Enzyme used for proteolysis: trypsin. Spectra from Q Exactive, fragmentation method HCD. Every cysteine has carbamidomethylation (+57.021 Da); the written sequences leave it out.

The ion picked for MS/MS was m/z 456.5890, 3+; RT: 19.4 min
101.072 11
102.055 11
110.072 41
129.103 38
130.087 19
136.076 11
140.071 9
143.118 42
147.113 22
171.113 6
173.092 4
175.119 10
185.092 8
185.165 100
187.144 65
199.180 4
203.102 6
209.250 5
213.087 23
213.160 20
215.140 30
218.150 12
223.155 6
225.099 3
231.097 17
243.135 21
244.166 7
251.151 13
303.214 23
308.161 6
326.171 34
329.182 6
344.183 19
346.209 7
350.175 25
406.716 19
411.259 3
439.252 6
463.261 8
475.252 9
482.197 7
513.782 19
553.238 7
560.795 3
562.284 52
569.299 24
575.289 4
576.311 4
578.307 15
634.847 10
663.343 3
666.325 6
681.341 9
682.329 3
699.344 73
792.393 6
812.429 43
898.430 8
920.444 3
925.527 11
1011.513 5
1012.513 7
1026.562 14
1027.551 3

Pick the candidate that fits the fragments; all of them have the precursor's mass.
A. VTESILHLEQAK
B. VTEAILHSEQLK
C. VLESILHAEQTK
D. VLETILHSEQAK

Final answer: D, VLETILHSEQAK.

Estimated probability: 99%
Fragment annotation: 147.11: y1, 218.15: y2, 346.21: y3, 475.25: y4, 562.28: y5, 699.34: y6, 350.18: y6++, 812.43: y7, 406.72: y7++, 463.26: y8++, 1026.56: y9, 513.78: y9++, 578.31: y10++, 634.85: y11++, 213.16: b2, 129.10: y1-H2O, 130.09: y1-NH3, 329.18: y3-NH3, 569.30: y10-H2O++, 185.17: a2, 187.14: internal-TI-CO, 203.10: internal-ET-CO, 213.09: internal-ET-H2O, 215.14: internal-TI, 223.16: internal-LH-CO, 225.10: internal-HS, 231.10: internal-ET, 243.14: internal-LE, 251.15: internal-LH, 326.17: internal-LET-H2O, 344.18: internal-LET, 482.20: internal-HSEQ, 101.07: immonium Q, 102.06: immonium E, 110.07: immonium H